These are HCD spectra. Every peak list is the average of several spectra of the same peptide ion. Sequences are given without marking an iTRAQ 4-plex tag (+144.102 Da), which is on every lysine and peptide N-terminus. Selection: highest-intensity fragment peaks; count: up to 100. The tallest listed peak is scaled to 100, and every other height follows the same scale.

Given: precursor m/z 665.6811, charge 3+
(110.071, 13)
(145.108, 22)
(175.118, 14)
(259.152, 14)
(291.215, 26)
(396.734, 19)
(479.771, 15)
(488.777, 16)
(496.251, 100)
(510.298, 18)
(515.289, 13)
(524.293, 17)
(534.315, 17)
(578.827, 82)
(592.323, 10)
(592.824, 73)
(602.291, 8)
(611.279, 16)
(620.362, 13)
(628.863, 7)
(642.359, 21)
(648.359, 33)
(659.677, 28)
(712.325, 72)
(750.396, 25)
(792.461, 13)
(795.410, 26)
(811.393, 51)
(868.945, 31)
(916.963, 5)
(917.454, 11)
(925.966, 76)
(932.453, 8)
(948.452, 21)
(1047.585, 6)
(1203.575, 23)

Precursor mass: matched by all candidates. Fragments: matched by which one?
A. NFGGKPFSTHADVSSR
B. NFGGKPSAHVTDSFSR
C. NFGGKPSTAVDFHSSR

Answer: B, NFGGKPSAHVTDSFSR. Matched ions (b and y): 8 for A, 19 for B and 9 for C.

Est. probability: 0.99
Explained peaks:
immonium H	110.071
intact tag	145.108
y1	175.118
b1	259.152
b5(2+)	396.734
b7-H2O(2+)	479.771
b7(2+)	488.777
y4	496.251
b8-H2O(2+)	515.289
b8(2+)	524.293
int(FGGK)	534.315
b9(2+)	592.824
y11(2+)	602.291
y5	611.279
b10(2+)	642.359
p-H2O(3+)	659.677
y6	712.325
b12(2+)	750.396
b5	792.461
y14(2+)	795.410
y7	811.393
y15(2+)	868.945
y8	948.452
b8	1047.585
y11	1203.575